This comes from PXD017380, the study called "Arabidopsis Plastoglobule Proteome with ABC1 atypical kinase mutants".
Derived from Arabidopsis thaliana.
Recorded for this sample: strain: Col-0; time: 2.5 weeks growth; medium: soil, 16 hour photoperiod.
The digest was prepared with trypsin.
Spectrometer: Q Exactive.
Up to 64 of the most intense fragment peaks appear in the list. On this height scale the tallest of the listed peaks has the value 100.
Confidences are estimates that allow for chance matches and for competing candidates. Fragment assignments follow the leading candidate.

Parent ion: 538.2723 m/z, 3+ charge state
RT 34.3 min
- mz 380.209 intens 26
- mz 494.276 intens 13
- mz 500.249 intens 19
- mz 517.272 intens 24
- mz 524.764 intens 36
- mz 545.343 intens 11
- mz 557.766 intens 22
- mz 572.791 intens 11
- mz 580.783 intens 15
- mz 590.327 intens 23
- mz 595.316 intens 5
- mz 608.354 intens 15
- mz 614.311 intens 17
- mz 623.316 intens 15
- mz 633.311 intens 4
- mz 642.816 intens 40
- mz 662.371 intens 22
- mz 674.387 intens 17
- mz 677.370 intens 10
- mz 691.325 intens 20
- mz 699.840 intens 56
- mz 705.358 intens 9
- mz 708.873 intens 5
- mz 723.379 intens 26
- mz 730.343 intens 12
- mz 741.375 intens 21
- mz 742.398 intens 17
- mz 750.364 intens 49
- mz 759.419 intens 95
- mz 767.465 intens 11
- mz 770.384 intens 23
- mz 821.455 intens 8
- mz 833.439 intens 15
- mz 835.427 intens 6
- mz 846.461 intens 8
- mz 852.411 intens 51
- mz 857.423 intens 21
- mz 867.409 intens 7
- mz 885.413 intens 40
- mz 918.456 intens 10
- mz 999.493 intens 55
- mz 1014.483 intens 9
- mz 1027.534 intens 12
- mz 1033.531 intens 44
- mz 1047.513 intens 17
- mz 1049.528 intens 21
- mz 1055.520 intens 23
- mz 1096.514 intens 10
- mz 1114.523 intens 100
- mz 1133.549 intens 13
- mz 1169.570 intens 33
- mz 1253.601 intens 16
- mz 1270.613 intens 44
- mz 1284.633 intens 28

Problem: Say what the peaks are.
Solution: 608.354 y6, 723.379 y7, 852.411 y8, 999.493 y9, 500.249 y9 2+, 1114.523 y10, 557.766 y10 2+, 1284.633 y12, 642.816 y12 2+, 699.840 y13 2+, 750.364 y14 2+, 614.311 b6, 1133.549 b10, 1096.514 y10-H2O, 691.325 y13-NH3 2+, 494.276 int. DKLH

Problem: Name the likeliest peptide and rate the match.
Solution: ITNGLDFEDKLHPGG (confidence 0.99)